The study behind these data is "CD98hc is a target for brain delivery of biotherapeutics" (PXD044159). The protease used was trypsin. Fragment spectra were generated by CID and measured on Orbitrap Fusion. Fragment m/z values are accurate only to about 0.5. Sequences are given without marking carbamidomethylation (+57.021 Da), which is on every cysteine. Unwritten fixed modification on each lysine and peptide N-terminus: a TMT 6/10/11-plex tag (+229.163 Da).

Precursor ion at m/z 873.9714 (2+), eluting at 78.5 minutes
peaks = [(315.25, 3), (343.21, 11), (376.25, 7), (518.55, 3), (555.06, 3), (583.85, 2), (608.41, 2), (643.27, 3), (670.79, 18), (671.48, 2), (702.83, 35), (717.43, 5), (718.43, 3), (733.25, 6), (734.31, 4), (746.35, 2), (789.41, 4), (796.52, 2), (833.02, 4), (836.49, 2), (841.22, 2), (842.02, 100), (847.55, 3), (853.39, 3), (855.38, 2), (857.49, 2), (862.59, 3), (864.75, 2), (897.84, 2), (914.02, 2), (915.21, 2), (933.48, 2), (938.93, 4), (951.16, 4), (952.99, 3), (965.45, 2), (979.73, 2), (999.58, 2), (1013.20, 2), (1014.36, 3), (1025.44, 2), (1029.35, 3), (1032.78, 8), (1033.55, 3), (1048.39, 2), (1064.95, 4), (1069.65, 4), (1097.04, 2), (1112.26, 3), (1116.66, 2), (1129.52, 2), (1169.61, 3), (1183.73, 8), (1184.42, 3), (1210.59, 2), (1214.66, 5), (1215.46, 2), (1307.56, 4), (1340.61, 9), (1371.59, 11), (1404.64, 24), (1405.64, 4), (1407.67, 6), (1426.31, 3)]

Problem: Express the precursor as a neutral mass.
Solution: By the relation M = (m/z − 1.00728) × 2, M is 1745.928 Da.

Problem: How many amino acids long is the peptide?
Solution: A total of 11 residues.

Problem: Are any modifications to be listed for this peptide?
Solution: Yes. Present: oxidation on M4.

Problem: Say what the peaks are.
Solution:
376.25 → y1 +K
718.43 → y4 +LND
847.55 → y5 +E
1307.56 → y9
1404.64 → y10 +P
702.83 → y10++
343.21 → b1 +L
1029.35 → b7
1371.59 → b10 +LND
315.25 → a1
1405.64 → y10 13C

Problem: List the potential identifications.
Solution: LPPM[+15.9949]SEELNDK
Probability: 98%
Other contenders: none found

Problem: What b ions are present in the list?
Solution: b1, b7 and b10.

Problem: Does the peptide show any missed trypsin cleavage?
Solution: No missed cleavages.

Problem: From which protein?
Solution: Laminin subunit alpha-2 (LAMA2, P24043), residues 1863 to 1873.